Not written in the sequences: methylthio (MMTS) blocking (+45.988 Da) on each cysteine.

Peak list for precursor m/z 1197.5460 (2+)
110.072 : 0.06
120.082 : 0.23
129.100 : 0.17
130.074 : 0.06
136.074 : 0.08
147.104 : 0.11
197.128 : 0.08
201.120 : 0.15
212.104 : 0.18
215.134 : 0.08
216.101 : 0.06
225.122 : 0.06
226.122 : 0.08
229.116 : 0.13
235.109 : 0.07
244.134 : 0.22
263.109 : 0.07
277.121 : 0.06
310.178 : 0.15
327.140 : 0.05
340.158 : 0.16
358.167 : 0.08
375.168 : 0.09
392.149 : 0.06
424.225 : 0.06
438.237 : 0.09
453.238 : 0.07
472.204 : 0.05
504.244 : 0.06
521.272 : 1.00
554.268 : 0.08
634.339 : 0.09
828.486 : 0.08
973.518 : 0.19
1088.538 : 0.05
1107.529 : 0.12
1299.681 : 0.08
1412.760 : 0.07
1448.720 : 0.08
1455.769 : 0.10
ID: EIDFENTAAWEDPNQIPNYK
Est. probability: 90%
Close rivals: nothing close
Modified residues: none
Calculated monoisotopic mass: 2393.0812 Da
Precursor mass error: -1.6 ppm
Share of listed intensity explained: 53%
Backbone bonds with an ion: 6 of 19
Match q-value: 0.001
Stretches of unproven order: E1-D3, F4-E11, P13-I16, Y19-K20
Ion assignments:
m/z 120.082: immonium F
m/z 136.074: immonium Y
m/z 212.104: int. PN
m/z 216.101: int. NT
m/z 225.122: b2-H2O
m/z 277.121: int. FE
m/z 310.178: y2
m/z 340.158: b3-H2O
m/z 358.167: b3
m/z 375.168: int. PNY
m/z 392.149: int. DFE
m/z 424.225: y3
m/z 504.244: y4-NH3
m/z 521.272: y4
m/z 973.518: y8
m/z 1088.538: y9

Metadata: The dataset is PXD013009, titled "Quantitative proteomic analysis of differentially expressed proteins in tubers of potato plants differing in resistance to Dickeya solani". The biological material was derived from Solanum tuberosum. Experimental condition: material: tuber tissue. The protein sample was treated with trypsin for digestion. Acquired on Q Exactive.